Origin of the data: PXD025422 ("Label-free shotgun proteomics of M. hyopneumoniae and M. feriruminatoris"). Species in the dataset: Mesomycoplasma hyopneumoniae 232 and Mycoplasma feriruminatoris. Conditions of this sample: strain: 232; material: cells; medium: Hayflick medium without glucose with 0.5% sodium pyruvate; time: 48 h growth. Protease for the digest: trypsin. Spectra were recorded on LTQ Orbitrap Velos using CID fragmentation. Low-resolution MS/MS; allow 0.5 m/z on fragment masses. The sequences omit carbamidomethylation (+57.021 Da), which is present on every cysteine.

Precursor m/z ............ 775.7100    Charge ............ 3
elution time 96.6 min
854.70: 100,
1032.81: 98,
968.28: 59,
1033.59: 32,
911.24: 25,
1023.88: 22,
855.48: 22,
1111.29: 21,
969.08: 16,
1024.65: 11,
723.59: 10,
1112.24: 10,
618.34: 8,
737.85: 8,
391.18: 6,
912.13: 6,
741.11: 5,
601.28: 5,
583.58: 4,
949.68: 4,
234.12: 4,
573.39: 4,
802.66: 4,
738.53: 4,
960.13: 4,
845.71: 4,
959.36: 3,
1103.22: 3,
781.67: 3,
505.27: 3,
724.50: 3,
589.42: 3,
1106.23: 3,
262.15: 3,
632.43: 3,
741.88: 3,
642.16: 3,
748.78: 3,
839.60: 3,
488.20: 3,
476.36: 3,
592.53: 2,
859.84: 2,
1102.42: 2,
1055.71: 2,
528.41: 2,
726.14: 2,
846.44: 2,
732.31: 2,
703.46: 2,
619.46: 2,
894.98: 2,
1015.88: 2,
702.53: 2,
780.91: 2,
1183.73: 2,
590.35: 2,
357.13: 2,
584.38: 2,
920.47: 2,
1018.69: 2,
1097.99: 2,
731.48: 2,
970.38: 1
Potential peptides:
#1 NFENLFDYVQSEHLINTNK 0.99
Modified residues: none; Calculated mass: 2324.1073 Da; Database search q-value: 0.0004; Source protein: Uncharacterized protein (mhp108, Q601U3); Protein positions: 341-359; Protein's organism: Mesomycoplasma hyopneumoniae; Precursor neutral mass: 2324.108 Da; Order not fixed by the main ion series: F6-D7, Y8-V9, S11-E12, H13-L14, N16-K19
Matched peaks: {"a2": 234.12, "b2": 262.15, "b3": 391.18, "y4": 476.36, "b4-NH3": 488.20, "b4": 505.27, "y9++": 528.41, "y5": 589.42, "y10++": 592.53, "b5-NH3": 601.28, "b5": 618.34, "b5 isotope": 619.46, "y12++": 723.59, "y18+++": 737.85, "y7": 839.60, "y14++": 854.70, "y15++": 911.24, "y16++ or y8": 968.28, "y17++": 1032.81, "y9": 1055.71, "y18++": 1106.23}